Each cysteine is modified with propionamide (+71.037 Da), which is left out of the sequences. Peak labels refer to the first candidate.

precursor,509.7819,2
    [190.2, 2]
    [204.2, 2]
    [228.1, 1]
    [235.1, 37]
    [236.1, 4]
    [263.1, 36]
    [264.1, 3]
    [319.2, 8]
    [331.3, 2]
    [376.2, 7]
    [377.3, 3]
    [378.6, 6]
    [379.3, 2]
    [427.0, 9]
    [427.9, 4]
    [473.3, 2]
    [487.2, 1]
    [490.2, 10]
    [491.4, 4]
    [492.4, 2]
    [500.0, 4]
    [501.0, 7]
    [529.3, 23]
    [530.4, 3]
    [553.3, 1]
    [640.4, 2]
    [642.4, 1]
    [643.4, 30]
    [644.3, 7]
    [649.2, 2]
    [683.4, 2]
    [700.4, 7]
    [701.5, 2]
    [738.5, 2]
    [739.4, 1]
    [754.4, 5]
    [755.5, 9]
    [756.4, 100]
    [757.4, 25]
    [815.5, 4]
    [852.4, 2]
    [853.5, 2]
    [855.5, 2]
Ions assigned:
204.2 → y2 +GK
319.2 → y3 +N[Deamidated]
529.3 → y5 +PL
643.4 → y6 +N
756.4 → y7 +I
263.1 → b2 +YV
376.2 → b3 +I
490.2 → b4 +N
700.4 → b6 +PL
815.5 → b7 +N[Deamidated]
235.1 → a2
377.3 → b3 isotope
491.4 → b4 isotope
530.4 → y5 isotope
644.3 → y6 isotope
701.5 → b6 isotope
757.4 → y7 isotope
Potential peptides:
1. YVINPLN[Deamidated]GK, confident
PTMs: deamidation on N7
Calculated mass: 1017.5495 Da
Mass error: -0.2 ppm
Matched intensity: 80%
Backbone bonds with an ion: 5 of 8
Taxon: Clostridioides difficile
Residues whose order the peaks leave open: Y1-V2, P5-L6, G8-K9

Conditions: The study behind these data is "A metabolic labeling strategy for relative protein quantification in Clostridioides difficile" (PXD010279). Species sampled: Clostridioides difficile 630. Recorded for this sample: strain: 630Δerm; material: cells; extract: cytosolic protein fraction; medium: brain heart infusion (BHI) complex medium; time: late exponential phase; internal standard: 15N-labelled cells grown on 15N-CDCM. The protein sample was treated with trypsin for digestion. Peptides were fragmented with CID and the spectra were recorded on LTQ Orbitrap Velos. Fragment tolerance: 0.5 m/z.